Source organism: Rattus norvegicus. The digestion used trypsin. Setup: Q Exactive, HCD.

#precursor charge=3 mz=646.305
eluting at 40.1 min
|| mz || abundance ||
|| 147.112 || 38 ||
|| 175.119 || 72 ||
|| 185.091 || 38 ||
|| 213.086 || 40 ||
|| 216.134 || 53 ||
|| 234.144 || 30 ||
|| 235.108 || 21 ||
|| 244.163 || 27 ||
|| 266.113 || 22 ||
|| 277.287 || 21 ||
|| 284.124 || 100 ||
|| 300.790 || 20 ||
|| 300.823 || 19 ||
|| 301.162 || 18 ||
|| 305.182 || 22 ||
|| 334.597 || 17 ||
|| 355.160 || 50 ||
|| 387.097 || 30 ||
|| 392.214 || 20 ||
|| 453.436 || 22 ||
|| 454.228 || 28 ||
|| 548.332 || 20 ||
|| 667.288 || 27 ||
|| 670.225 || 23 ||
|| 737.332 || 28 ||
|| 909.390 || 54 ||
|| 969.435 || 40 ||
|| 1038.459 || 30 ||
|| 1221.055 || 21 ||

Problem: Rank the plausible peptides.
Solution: DPAAVTESKEESTEASASK
Confidence: 99%

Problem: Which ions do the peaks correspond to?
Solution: 147.11 [y1] | 185.09 [a2] | 213.09 [b2] | 216.13 [y2-18] | 234.14 [y2] | 266.11 [b3-18] | 284.12 [b3] | 305.18 [y3] | 355.16 [b4] | 392.21 [y4] | 454.23 [b5] | 1038.46 [y10]

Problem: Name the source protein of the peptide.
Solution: Histocompatibility 13 (Predicted), isoform CRA_d (Hm13, A6KHP9), residues 353 to 371.